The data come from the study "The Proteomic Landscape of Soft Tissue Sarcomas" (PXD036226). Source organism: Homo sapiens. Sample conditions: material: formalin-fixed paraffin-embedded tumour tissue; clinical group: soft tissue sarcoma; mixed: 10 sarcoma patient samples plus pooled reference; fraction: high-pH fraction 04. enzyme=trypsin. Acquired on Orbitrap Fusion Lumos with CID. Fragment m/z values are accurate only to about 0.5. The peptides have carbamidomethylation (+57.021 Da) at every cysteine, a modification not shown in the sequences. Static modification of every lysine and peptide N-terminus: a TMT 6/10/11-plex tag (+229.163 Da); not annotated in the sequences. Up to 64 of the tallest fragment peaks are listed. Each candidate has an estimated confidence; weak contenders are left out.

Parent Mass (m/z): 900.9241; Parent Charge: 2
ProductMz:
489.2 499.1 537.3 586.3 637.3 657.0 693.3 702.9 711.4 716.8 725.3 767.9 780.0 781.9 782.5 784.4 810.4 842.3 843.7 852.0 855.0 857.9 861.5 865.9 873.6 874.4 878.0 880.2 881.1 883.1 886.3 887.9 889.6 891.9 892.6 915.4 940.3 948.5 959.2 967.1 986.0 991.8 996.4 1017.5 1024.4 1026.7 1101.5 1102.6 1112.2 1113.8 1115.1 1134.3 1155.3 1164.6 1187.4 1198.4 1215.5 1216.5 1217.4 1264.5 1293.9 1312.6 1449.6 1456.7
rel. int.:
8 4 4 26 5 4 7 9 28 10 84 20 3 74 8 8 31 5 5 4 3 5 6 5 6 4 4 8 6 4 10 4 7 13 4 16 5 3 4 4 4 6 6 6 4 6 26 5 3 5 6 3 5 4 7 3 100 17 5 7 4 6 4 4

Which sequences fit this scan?
1. DYEFMWNPHLGY (prob. 99%)

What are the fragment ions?
489.2 = y_4 | 586.3 = y_5 | 886.3 = y_7 | 1017.5 = y_8 | 1164.6 = y_9 | 1456.7 = y_11 | 637.3 = b_3 | 784.4 = b_4 | 915.4 = b_5 | 1101.5 = b_6 | 1215.5 = b_7 | 1312.6 = b_8 | 1449.6 = b_9 | 725.3 = b_9^2 | 781.9 = b_10^2 | 810.4 = b_11^2 | 716.8 = b_9-NH3^2 or b_9-H2O^2 | 891.9 = p-H2O^2 | 1102.6 = b_6 isotope | 1216.5 = b_7 isotope

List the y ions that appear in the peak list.
y4, y5, y7, y8, y9 and y11.

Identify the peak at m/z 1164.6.
It is y_9 at m/z 1164.6: the last 9 residues (FMWNPHLGY), charge 1+.

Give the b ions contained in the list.
b3, b4, b5, b6, b7, b8, b9, b10 and b11.